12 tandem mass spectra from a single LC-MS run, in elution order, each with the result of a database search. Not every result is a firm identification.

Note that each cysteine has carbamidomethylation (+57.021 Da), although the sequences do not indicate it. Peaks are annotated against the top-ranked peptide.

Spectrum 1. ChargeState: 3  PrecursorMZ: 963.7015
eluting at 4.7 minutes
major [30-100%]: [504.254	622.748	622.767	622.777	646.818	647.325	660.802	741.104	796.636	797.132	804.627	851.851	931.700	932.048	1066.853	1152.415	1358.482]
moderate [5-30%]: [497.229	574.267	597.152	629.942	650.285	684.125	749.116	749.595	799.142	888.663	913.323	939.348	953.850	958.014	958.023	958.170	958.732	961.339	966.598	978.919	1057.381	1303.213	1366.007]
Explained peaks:
504.254 → y5
1057.381 → y21-NH3++
958.023 → precursor-NH3+++
Candidate sequences:
1) GSGGGQGSNGQGSSSHSSGGNQCS[Phospho]GEGQGSR | 0.55

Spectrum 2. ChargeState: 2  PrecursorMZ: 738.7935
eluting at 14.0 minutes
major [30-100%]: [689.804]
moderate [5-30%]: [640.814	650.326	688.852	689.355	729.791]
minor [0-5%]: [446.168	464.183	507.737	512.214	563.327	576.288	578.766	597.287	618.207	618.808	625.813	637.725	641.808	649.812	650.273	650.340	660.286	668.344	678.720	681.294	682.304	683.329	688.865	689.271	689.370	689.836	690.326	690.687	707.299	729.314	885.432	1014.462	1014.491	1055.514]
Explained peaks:
576.288 → y4
885.432 → y7 +TAH
1055.514 → y9-H3PO4
689.804 → precursor-H3PO4++
729.791 → precursor-H2O++
Candidate sequences:
1) S[Phospho]RS[Phospho]TTAHSWQR | 0.50
2) S[Phospho]RST[Phospho]TAHSWQR | 0.30
These differ only in where the modification sits.
Protein match: G patch domain-containing protein 8 (GPATCH8, Q9UKJ3)

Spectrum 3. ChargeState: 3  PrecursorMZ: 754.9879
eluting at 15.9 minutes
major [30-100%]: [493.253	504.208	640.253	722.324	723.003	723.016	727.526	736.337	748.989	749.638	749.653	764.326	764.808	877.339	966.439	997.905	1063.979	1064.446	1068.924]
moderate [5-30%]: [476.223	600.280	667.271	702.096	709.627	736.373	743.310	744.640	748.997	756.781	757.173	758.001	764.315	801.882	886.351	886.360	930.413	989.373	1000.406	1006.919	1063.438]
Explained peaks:
667.271 → y9++
764.315 → y11++ +GH
1063.438 → y16++
493.253 → b4
736.337 → b6 +QD
930.413 → b8 +GH
877.339 → y13-NH3++
997.905 → y15-NH3++
476.223 → b4-NH3
722.324 → precursor-H3PO4+++
748.989 → precursor-H2O+++
Candidate sequences:
1) HNQLQDGHEREY[Phospho]INCNR | 0.90
Calculated monoisotopic mass: 2261.9386 Da; Backbone bonds with an ion: 4 of 16; Protein match: SWI/SNF-related matrix-associated actin-dependent regulator of chromatin subfamily D member 2 (SMARCD2, Q92925)

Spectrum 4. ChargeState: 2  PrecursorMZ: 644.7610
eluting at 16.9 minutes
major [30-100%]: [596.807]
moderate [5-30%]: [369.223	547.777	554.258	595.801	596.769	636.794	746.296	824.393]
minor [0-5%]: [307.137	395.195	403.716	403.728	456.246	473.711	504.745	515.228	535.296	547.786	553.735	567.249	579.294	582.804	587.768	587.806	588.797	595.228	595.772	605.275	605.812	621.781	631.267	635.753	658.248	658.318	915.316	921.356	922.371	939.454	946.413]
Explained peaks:
631.267 → y4
746.296 → y5 +D
946.413 → y7 +SI
473.711 → y7++
595.228 → y8++ +Y[Phospho]
658.248 → b5
595.772 → precursor-H3PO4++
635.753 → precursor-H2O++
Candidate sequences:
1) VY[Phospho]SIDY[Phospho]GRR | 0.90
Calculated monoisotopic mass: 1287.5050 Da; Backbone bonds with an ion: 4 of 8; Protein match: Nuclear valosin-containing protein-like (NVL, O15381)

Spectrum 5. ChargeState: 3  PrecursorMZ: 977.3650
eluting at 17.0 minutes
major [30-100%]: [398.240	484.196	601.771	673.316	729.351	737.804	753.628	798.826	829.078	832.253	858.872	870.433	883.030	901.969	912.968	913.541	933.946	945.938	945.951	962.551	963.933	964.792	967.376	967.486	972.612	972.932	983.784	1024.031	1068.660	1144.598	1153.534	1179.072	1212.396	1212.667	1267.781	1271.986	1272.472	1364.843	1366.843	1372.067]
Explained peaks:
1272.472 → y21++
832.253 → b6
Candidate sequences:
1) DRDY[Phospho]SDHPSGGSYRDSY[Phospho]ESYGNSR | 0.10
2) DRDY[Phospho]SDHPSGGSYRDSYESY[Phospho]GNSR | 0.10
3) DRDY[Phospho]SDHPSGGSYRDSYESYGNS[Phospho]R | 0.05
4) DRDY[Phospho]SDHPSGGSY[Phospho]RDSYESYGNSR | 0.05
These differ only in where the modification sits.

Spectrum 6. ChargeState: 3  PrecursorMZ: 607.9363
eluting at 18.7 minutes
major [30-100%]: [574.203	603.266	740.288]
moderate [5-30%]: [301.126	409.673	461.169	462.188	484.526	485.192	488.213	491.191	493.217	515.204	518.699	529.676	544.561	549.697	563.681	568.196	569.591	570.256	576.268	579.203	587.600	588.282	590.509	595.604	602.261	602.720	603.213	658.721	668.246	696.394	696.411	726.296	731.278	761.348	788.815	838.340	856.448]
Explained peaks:
696.411 → y7
856.448 → y8 +C
761.348 → y12++
301.126 → b2 +NW
740.288 → b11++
788.815 → b12++ +P
838.340 → b13++ +V
603.213 → b8-H2O++
731.278 → b11-H2O++
602.261 → precursor-NH3+++
Candidate sequences:
1) NWY[Phospho]REHCPAGQPVK | 0.90
Calculated monoisotopic mass: 1820.7818 Da; Backbone bonds with an ion: 6 of 13; Protein match: Pre-mRNA-processing-splicing factor 8 (PRPF8, Q6P2Q9)

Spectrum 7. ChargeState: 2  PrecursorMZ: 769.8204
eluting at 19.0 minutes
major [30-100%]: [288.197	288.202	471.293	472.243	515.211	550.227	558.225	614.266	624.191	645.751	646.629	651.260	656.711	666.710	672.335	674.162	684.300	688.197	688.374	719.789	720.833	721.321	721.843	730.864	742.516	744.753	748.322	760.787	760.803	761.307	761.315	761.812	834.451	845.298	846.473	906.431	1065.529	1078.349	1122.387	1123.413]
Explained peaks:
288.202 → y2 +IR
688.197 → b5
1122.387 → b8 +RYD
720.833 → precursor-H3PO4++
760.803 → precursor-H2O++
761.307 → precursor-NH3++
761.812 → precursor-NH3++ M+1
Candidate sequences:
1) TNY[Phospho]NDRYDEIR | 0.60
2) TNYNDRY[Phospho]DEIR | 0.20
3) T[Phospho]NYNDRYDEIR | 0.05
These differ only in where the modification sits.
Protein match: Large ribosomal subunit protein eL8 (RPL7A, P62424)

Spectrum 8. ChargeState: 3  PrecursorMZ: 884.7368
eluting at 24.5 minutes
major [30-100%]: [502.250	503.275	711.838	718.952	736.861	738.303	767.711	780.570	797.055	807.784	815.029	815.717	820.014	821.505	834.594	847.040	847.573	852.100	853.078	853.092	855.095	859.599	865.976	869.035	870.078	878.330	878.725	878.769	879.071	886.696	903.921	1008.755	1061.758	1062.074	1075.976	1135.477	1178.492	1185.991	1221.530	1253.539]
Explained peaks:
502.250 → y4
1135.477 → y19++
1185.991 → y20++ +T
1221.530 → y21++ +A
847.040 → y22+++ +P
1075.976 → b19++
1253.539 → b22++ +PEE
878.725 → precursor-H2O+++
879.071 → precursor-NH3+++
Candidate sequences:
1) IPATEQTNQVIEKASDS[Phospho]EEPEEK | 0.40
2) IPATEQTNQVIEKAS[Phospho]DSEEPEEK | 0.20
These differ only in where the modification sits.

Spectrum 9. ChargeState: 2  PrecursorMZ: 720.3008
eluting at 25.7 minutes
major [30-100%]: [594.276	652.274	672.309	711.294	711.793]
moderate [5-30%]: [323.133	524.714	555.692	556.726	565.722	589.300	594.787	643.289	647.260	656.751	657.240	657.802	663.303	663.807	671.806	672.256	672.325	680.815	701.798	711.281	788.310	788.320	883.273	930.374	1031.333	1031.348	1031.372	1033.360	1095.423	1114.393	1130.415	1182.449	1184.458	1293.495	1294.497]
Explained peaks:
652.274 → y4
1095.423 → y7 +Y[Phospho]SI
1182.449 → y8 +S
788.320 → b6
1031.348 → b7 +Y[Phospho]
1130.415 → b8 +V
565.722 → b8++
1293.495 → b9 +Y
657.240 → b5-H2O
711.294 → precursor-H2O++
711.793 → precursor-NH3++
1294.497 → b9 M+1
Candidate sequences:
1) KESY[Phospho]SIY[Phospho]VYK | 0.98
Calculated monoisotopic mass: 1438.5823 Da; Backbone bonds with an ion: 6 of 9

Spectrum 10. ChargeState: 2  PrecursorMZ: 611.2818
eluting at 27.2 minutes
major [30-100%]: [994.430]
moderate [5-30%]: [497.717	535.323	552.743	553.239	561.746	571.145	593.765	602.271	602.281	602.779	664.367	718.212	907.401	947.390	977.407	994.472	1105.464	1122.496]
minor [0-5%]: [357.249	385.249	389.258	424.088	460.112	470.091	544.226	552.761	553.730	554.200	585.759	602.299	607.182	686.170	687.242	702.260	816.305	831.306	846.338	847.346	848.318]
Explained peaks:
535.323 → y4
664.367 → y5 +E
907.401 → y6 +Y[Phospho]
994.430 → y7 +S
497.717 → y7++
1122.496 → y8 +Q
561.746 → y8++
687.242 → b5
947.390 → b7 +FL
977.407 → y7-NH3
1105.464 → y8-NH3
552.743 → y8-H2O++
553.239 → y8-NH3++
816.305 → b6-H2O
602.281 → precursor-H2O++
460.112 → int. SY[Phospho]E
607.182 → int. SY[Phospho]EF
602.779 → precursor-H2O++ M+1
Candidate sequences:
1) VQSY[Phospho]EFLQK | 0.99
Calculated monoisotopic mass: 1220.5479 Da; Backbone bonds with an ion: 6 of 8; Protein match: DNA-directed RNA polymerase III subunit RPC5 (POLR3E, Q9NVU0)

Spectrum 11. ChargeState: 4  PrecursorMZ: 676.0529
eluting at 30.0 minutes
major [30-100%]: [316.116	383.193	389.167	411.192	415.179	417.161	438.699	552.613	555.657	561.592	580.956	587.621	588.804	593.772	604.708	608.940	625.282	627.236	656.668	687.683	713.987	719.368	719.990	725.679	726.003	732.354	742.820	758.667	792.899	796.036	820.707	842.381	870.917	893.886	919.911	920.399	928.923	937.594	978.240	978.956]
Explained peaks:
561.592 → y15+++
928.923 → y17++ +SS
719.990 → y20+++ +DSV
796.036 → y22+++ +LD
316.116 → b3 +EDA
792.899 → y15-H3PO4++
919.911 → y17-H2O++
920.399 → y17-NH3++
411.192 → b4-H2O
389.167 → int. DSVS
417.161 → int. DDSV
Candidate sequences:
1) EDALDDSVSSSSVHAS[Phospho]PLASS[Phospho]PVRK | 0.15
2) EDALDDSVSSSS[Phospho]VHAS[Phospho]PLASSPVRK | 0.10
3) EDALDDSVSSS[Phospho]SVHAS[Phospho]PLASSPVRK | 0.10
These differ only in where the modification sits.

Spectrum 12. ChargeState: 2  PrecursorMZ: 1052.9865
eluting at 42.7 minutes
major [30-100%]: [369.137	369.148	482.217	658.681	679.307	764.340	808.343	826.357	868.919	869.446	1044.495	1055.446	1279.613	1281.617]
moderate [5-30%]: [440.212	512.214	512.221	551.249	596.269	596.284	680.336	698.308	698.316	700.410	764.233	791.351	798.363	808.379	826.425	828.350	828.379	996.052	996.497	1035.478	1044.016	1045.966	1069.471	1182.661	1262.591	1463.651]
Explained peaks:
512.214 → y4
1069.471 → y9
1279.613 → y11 +PL
868.919 → y15++
369.137 → b3 +[Gln->pyro-Glu]-QEQ
482.217 → b4 +I
596.269 → b5 +N
826.357 → b7 +TE
808.379 → y7-NH3
1262.591 → y11-NH3
679.307 → b6-H2O
808.343 → b7-H2O
1463.651 → b13-NH3
798.363 → a7
1044.495 → precursor-NH3++
Candidate sequences:
1) [Gln->pyro-Glu]-QEQINTEPLEDTVLS[Phospho]PTK | 0.75
2) [Gln->pyro-Glu]-QEQINTEPLEDTVLSPT[Phospho]K | 0.15
These differ only in where the modification sits.
Protein match: DNA-directed RNA polymerase I subunit RPA34 (POLR1G, O15446)

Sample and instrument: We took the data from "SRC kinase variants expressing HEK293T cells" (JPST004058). The biological source of the sample is Homo sapiens. Conditions of this sample: strain: HEK293T; material: cell lysate; extract: TiO2 phosphopeptide enrichment. Protease: trypsin.